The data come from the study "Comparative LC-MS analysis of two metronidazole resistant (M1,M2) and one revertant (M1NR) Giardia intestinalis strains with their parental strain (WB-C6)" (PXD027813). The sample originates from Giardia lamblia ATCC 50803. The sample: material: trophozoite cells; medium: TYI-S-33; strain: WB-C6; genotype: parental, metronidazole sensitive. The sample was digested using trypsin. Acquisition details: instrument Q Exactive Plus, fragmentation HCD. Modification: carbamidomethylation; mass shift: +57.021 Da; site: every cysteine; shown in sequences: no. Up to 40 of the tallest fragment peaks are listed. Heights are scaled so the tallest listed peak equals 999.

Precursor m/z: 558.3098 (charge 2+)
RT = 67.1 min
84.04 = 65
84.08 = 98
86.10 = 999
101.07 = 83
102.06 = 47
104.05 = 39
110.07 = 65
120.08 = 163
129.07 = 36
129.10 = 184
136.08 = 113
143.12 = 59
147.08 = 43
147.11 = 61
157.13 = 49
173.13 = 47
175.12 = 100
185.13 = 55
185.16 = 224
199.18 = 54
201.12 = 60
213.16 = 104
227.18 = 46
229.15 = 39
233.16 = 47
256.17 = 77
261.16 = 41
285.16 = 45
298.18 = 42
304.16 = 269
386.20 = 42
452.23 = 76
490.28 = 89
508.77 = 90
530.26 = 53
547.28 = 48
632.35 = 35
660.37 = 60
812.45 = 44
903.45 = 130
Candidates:
* VLDQLKDER	highly likely, 90%
Modified residues: none; Calculated mass: 1114.5982 Da; Mass error: +6.1 ppm; Share of listed intensity explained: 63%; Bonds covered: 6 of 8; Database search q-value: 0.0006; Precursor neutral mass: 1114.605 Da
What each peak is: E-H2O immonium (84.04), K-NH3 immonium (84.08), L/I immonium (86.10), Q immonium (101.07), E immonium (102.06), y1 (175.12), a2 (185.16), b2 (213.16), y2 (304.16), y6-NH3++ (386.20), y7++ (452.23), y8++ (508.77), y4-NH3 (530.26), y4 (547.28), y5 (660.37), b7 (812.45), y7 (903.45)